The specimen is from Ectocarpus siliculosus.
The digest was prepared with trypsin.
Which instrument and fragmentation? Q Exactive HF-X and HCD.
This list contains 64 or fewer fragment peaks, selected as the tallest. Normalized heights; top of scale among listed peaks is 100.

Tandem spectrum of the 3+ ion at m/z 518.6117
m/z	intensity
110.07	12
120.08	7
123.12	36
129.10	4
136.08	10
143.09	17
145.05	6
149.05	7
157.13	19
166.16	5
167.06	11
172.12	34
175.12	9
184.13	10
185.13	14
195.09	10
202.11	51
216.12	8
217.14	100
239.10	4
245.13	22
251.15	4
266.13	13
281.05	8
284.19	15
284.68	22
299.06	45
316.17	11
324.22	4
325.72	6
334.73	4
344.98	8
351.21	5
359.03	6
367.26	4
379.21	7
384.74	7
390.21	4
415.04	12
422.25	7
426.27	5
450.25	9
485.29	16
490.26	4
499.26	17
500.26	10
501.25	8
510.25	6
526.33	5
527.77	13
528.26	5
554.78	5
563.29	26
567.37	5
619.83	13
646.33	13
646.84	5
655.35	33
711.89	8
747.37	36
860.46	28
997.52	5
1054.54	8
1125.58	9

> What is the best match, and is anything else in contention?
MLAIAGHLTQQNTR
Confidence in the match: 99%

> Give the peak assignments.
110.07 Imm-H, 157.13 int. LA-CO, 175.12 y1, 185.13 int. LA, 195.09 int. GH, 217.14 a2, 245.13 b2, 251.15 int. HL, 266.13 int. AGH, 316.17 b3, 379.21 int. IAGH, 390.21 y3, 490.26 y8-H2O 2+, 499.26 y8 2+, 500.26 y4-H2O, 501.25 y4-NH3, 527.77 y9 2+, 554.78 y10-NH3 2+, 563.29 y10 2+, 619.83 y11 2+, 646.33 y5, 646.84 y12-NH3 2+, 655.35 y12 2+, 711.89 y13 2+, 747.37 y6, 860.46 y7, 997.52 y8, 1054.54 y9, 1125.58 y10

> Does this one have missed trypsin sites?
No site was missed.